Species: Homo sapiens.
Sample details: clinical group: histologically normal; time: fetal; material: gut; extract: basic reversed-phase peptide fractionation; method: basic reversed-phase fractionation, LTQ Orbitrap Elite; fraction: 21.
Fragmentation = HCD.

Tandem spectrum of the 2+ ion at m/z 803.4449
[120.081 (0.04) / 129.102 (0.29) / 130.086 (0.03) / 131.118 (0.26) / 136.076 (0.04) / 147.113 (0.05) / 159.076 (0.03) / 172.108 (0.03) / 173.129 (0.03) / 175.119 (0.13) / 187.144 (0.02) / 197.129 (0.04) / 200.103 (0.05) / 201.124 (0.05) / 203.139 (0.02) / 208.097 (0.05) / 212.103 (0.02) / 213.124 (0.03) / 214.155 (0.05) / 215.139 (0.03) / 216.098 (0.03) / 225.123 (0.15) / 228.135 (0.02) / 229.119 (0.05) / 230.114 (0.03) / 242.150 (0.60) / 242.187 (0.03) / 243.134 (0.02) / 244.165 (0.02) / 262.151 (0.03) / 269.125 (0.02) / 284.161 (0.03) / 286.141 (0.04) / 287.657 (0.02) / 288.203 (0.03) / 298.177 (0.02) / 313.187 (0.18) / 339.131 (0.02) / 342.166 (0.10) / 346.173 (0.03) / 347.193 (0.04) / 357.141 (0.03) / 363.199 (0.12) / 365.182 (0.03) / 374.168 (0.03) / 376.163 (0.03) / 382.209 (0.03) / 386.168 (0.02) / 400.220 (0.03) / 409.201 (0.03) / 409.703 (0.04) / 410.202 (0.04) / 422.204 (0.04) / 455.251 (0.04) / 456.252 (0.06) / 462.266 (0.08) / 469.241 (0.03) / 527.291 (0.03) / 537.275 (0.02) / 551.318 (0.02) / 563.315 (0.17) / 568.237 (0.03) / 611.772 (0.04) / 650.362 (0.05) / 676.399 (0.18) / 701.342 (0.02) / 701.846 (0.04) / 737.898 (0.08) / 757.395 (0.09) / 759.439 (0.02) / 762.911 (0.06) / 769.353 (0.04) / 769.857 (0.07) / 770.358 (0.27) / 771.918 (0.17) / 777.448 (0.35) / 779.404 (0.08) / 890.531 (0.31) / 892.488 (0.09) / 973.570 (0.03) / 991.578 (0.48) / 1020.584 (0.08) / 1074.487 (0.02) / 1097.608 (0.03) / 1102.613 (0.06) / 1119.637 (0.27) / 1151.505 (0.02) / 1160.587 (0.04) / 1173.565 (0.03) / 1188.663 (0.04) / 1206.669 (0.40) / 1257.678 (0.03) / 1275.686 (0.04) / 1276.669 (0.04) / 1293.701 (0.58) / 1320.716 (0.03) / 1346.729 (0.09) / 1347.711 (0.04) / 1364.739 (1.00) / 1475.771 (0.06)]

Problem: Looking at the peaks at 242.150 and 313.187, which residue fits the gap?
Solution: The gap is 71.037, which matches alanine (A), residue mass 71.037.

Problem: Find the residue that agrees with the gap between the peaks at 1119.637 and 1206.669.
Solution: The observed gap, 87.032, agrees with the residue mass of serine (S), 87.032.

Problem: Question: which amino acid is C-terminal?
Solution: Arginine [R].

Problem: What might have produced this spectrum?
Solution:
#1 LQASSQTLTLTVTSR (confidence 0.99)

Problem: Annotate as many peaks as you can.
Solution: 175.119 is y1, 262.151 is y2, 363.199 is y3, 462.266 is y4, 563.315 is y5, 676.399 is y6, 777.448 is y7, 890.531 is y8, 991.578 is y9, 1119.637 is y10, 1206.669 is y11, 1293.701 is y12, 1364.739 is y13, 242.150 is b2, 313.187 is b3, 400.220 is b4, 346.173 is y3-NH3, 759.439 is y7-H2O, 973.570 is y9-H2O, 1102.613 is y10-NH3, 551.318 is y10-H2O 2+, 1188.663 is y11-H2O, 1275.686 is y12-H2O, 1276.669 is y12-NH3, 1346.729 is y13-H2O, 1347.711 is y13-NH3, 1475.771 is y14-NH3, 737.898 is y14-H2O 2+, 225.123 is b2-NH3, 382.209 is b4-H2O, 469.241 is b5-H2O, 214.155 is a2, 159.076 is internal AS, 172.108 is internal QA-CO, 173.129 is internal TV-CO, 187.144 is internal TL-CO, 197.129 is internal TL-H2O, 200.103 is internal QA, 201.124 is internal TV, 212.103 is internal QT-H2O, 215.139 is internal TL, 216.098 is internal SQ, 230.114 is internal QT, 374.168 is internal QASS

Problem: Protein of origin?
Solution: Calcium-activated chloride channel regulator 1 (CLCA1, A8K7I4), residues 568 to 582.